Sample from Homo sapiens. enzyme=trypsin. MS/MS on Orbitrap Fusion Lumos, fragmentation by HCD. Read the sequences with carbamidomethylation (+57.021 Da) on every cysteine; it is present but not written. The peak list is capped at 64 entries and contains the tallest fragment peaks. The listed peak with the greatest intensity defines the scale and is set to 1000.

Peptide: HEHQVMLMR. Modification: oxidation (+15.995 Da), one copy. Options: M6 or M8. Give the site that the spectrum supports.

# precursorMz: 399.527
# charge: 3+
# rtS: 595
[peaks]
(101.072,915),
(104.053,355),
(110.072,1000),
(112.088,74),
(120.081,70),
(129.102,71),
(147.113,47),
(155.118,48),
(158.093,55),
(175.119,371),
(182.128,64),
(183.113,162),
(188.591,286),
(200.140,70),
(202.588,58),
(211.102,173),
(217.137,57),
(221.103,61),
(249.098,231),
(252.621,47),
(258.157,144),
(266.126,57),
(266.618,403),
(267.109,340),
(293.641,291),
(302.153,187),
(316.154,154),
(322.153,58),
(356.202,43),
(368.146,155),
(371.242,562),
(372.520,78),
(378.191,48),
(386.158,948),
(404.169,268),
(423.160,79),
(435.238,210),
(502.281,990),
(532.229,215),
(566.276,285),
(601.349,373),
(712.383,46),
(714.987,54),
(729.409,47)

Localization to M8 is in line with y2 at 322.153 and y3 at 435.238; localization to M6 is not. The modification is assigned to M8: HEHQVMLM(ox)R.

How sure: 0.98
Fragment matches: 110.07 is Imm-H; 502.28 is y4-CH4SO; 386.16 is b3-H2O; 101.07 is Imm-Q; 371.24 is y3-CH4SO; 266.62 is b4 2+; 601.35 is y5-CH4SO; 175.12 is y1; 104.05 is Imm-M; 267.11 is b2; 566.28 is y4; 404.17 is b3; 249.10 is b2-H2O; 532.23 is b4; 435.24 is y3; 316.15 is b5 2+; 258.16 is y2-CH4SO; 112.09 is Imm-R-NH3; 322.15 is y2; 202.59 is b3 2+; 266.13 is internal HQ; 158.09 is y1-NH3; 729.41 is y6-CH4SO